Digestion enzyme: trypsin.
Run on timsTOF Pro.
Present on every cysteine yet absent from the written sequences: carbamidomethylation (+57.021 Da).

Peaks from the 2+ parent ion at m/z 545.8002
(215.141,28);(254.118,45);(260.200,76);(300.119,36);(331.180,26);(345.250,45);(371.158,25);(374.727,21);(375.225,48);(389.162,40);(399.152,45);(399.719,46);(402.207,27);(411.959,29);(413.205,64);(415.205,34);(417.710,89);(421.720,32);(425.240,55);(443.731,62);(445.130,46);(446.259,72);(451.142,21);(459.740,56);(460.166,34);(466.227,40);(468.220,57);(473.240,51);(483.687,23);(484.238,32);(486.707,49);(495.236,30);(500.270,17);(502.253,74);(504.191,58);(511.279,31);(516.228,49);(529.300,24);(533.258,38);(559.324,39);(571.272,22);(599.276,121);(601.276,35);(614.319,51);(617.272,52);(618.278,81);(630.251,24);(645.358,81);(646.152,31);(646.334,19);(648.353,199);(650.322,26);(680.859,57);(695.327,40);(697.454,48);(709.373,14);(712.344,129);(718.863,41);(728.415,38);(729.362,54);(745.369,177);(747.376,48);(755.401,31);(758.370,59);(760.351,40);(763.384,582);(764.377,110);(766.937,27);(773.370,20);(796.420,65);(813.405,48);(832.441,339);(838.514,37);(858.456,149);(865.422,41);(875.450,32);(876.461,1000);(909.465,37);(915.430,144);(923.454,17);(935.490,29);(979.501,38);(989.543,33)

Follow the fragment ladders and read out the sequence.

In neutral form, the 2+ precursor at m/z 545.8002 has a mass of 1089.586 Da.

Reading from the C-terminal end, the y series starts at water plus a proton (19.018):
y2 260.200: +241.182 = a gap (could be K + L/I, in either order)
y3 375.225: +115.025 = D
y4 446.259: +71.034 = A
y6 648.353: +202.094 = a gap (could be A + M, or T + T, in either order)
y7 763.384: +115.031 = D
y8 876.461: +113.077 = L/I
y9 989.543: +113.082 = L/I
Final y -> MH+: 101.05 = T

The b series is read from the N-terminus and starts from a proton (1.007):
b2 215.141: +214.134 = a gap (could be L/I + T, in either order)
b(n) 645.358: +430.217 = unidentified residues

What the steps support is TLLD<gap 202.094>AD<gap 241.182>; they leave the rest open. L stands for leucine or isoleucine, which have the same mass.

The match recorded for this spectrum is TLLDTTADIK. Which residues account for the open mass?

Gap 202.094 -> TT (202.095)
Gap 241.182 -> IK (241.179)
Whole peptide: calculated 1089.592 Da, measured 1089.586.

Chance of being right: 0.99
Labelled peaks:
* 215.141 = b2
* 260.200 = y2
* 375.225 = y3
* 425.240 = b4-H2O
* 446.259 = y4
* 529.300 = y5-H2O
* 645.358 = b6
* 648.353 = y6
* 745.369 = y7-H2O
* 763.384 = y7
* 813.405 = b8-H2O
* 858.456 = y8-H2O
* 876.461 = y8
* 989.543 = y9